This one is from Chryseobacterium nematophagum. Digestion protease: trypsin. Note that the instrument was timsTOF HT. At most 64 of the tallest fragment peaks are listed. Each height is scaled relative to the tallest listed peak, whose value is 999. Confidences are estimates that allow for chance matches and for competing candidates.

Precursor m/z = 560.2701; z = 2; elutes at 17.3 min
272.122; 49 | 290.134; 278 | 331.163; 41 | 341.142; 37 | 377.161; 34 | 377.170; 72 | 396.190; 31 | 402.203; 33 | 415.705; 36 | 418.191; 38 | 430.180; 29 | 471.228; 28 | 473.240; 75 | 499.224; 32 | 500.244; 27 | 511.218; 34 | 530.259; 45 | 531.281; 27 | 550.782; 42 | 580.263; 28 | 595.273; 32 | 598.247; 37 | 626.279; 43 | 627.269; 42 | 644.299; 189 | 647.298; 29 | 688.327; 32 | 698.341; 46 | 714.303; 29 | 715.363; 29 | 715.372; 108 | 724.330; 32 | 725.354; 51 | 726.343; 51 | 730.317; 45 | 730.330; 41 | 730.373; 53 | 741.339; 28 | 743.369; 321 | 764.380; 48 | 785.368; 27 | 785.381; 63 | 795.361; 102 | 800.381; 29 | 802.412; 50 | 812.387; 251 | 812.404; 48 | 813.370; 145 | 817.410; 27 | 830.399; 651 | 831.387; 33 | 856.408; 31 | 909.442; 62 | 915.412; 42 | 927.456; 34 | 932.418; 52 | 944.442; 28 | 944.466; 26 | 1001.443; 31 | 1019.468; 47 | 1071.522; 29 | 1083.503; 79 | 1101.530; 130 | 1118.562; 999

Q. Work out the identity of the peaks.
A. 272.122 (y3-H2O), 290.134 (y3), 331.163 (b3), 377.170 (y4), 402.203 (b4), 415.705 (b9++), 473.240 (b5), 499.224 (b11-NH3++), 530.259 (b6), 626.279 (b7-H2O), 627.269 (b7-NH3), 644.299 (b7), 647.298 (y7), 715.372 (a8), 725.354 (b8-H2O), 726.343 (b8-NH3), 743.369 (b8), 802.412 (a9), 812.387 (b9-H2O), 813.370 (b9-NH3), 830.399 (b9), 909.442 (b10-H2O), 927.456 (b10)

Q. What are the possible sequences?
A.
- SKDAAGNVSPSS: 99%

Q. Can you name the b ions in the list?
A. b3, b4, b5, b6, b7, b8, b9 and b10.

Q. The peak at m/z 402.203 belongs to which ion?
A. m/z 402.203 corresponds to b4, i.e. the first 4 residues (SKDA), charge 1+.

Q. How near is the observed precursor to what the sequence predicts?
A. Theoretical m/z = 560.2675, thus error = +4.7 ppm.